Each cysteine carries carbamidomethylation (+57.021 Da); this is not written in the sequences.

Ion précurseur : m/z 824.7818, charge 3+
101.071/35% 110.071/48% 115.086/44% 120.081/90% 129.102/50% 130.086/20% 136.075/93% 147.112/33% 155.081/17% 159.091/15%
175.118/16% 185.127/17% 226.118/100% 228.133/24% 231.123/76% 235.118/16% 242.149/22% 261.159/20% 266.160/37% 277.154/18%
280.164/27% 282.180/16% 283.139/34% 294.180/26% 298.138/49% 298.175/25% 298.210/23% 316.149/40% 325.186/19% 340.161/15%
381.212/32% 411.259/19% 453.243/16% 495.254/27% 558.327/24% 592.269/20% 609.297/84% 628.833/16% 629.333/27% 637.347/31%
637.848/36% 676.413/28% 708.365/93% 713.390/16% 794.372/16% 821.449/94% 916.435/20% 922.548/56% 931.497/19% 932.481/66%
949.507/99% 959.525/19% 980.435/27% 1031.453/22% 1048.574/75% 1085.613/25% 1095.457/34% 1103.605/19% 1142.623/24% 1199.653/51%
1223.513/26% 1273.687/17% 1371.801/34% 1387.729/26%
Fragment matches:
y(1) +K: 147.112
y(2) +F: 294.180
y(3) +S: 381.212
y(4) +N: 495.254
y(5) +N: 609.297
y(6) +V: 708.365
y(7) +L: 821.449
y(8) +Q: 949.507
y(9) +V: 1048.574
y(11) +PQ: 1273.687
y(11)++: 637.347
y(13) +GG: 1387.729
b(2) +KH: 266.160
b(6): 676.413
b(8) +FV: 922.548
b(9) +Y: 1085.613
b(10) +G: 1142.623
b(11) +G: 1199.653
y(1)-H2O: 129.102
y(1)-NH3: 130.086
y(2)-NH3: 277.154
y(5)-NH3: 592.269
y(8)-H2O: 931.497
y(8)-NH3: 932.481
y(11)-NH3++: 628.833
internal GP: 155.081
internal PQ: 226.118
internal QV: 228.133
internal HP: 235.118
internal QL: 242.149
internal LF: 261.159
internal PTV-H2O: 280.164
internal GPQ: 283.139
internal PTV: 298.175
internal PQV: 325.186
internal GGPQ: 340.161
internal PTVL: 411.259
internal PQVQ: 453.243
internal PTVLF: 558.327
imm Q: 101.071
imm H: 110.071
imm F: 120.081
imm Y: 136.075
y(11)++ isotope: 637.848
Peptide candidates:
- KHPTVLFVYGGPQVQLVNNSFK: secure
Modifications: none | Monoisotopic mass: 2471.3325 Da | Share of listed intensity explained: 76% | Backbone bonds with an ion: 15 of 21 | Protein: Dipeptidyl peptidase 9 (DPP9, Q86TI2) | Protein positions: 636-657 | Order taken from the database: K1-H2, P3-L6, F7-V8, P12-Q13

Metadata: The specimen is from Homo sapiens. Sample conditions: strain: HEK293; material: cells; extract: total proteome; method: SILAC labelling; fraction: 13. Proteins were proteolysed with trypsin. Note that fragmentation was by HCD.